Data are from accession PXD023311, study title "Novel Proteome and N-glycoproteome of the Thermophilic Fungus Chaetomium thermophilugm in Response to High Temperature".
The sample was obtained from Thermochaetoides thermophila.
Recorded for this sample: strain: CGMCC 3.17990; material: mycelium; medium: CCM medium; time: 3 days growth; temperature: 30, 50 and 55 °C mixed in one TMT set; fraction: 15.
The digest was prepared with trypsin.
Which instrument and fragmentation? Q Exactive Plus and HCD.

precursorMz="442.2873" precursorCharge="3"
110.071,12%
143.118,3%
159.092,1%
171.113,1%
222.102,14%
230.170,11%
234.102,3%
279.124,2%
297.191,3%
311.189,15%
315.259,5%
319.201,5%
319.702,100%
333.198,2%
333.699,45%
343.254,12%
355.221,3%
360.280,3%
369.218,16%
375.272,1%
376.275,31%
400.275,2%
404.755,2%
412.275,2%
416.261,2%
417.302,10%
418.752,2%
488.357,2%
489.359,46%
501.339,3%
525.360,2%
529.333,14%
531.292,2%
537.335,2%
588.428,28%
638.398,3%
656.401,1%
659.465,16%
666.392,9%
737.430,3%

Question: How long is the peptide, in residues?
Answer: A total of 7 residues.

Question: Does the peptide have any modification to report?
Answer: Yes, this peptide has a TMT 6/10/11-plex tag on the N-terminus and a TMT 6/10/11-plex tag on K7.

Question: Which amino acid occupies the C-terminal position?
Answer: Lysine, i.e. K.

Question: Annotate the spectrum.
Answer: 489.359 y2; 333.699 b3++; 376.275 y1; 588.428 y3; 659.465 y4; 369.218 b4++; 529.333 b2; 110.071 imm(H); 343.254 b1; 230.170 cleaved tag; 666.392 b3; 315.259 a1; 737.430 b4; 143.118 AV-CO internal; 638.398 a3; 501.339 a2; 418.752 b5++; 159.092 imm(W); 171.113 AV internal

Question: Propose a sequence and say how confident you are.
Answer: (+229.16)-IWHAVIK(+229.16) (confidence 0.99)

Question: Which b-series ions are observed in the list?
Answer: b1, b2, b3, b4 and b5.

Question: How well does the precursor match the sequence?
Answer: The calculated m/z comes out at 442.2884, for an error of -2.4 ppm.